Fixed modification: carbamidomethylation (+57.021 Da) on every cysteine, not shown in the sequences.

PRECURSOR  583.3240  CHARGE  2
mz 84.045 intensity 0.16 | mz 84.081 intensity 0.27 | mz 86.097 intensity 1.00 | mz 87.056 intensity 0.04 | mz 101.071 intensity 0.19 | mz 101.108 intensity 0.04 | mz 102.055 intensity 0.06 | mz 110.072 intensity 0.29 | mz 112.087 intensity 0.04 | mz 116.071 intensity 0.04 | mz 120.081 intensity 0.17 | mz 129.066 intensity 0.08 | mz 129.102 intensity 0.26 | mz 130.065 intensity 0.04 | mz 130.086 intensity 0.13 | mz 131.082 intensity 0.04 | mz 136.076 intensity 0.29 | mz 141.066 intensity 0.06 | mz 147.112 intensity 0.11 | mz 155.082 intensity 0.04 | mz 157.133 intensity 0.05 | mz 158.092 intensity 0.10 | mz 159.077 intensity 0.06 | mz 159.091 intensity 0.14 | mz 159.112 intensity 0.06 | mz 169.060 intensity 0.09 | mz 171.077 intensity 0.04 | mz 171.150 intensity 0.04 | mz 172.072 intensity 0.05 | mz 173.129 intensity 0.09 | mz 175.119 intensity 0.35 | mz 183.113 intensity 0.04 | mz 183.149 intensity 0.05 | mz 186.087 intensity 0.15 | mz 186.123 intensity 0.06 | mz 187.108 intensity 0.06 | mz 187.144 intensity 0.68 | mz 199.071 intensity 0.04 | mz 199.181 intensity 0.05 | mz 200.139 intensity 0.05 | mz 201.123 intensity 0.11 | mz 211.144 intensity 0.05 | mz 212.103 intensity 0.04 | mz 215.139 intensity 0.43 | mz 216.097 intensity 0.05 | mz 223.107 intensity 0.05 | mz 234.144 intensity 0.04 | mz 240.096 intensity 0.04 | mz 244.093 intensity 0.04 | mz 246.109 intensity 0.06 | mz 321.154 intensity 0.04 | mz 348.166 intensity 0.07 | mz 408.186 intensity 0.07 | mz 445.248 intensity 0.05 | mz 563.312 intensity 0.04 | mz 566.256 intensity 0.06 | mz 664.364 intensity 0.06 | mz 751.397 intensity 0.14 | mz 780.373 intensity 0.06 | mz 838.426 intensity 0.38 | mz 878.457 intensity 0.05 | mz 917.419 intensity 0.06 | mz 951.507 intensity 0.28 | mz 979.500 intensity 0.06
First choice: TLISSTTSSLR [0.99]
Modifications: none
Matched intensity: 48%
Backbone bonds with an ion: 7 of 10
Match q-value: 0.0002
Precursor neutral mass: 1164.633 Da
Stretches of unproven order: T1-L2, T7-S9
Peak annotations: [(175.119, "y1"), (563.312, "y5"), (664.364, "y6"), (751.397, "y7"), (838.426, "y8"), (951.507, "y9"), (215.139, "b2"), (878.457, "b9"), (158.092, "y1-NH3"), (445.248, "y4-NH3"), (187.144, "a2"), (173.129, "internal-IS-CO"), (183.113, "internal-IS-H2O"), (201.123, "internal-IS"), (86.097, "Imm-L/I"), (112.087, "Imm-R-NH3")]

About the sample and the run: The peptides result from digestion with trypsin. Peptides were fragmented with HCD and the spectra were recorded on Q Exactive.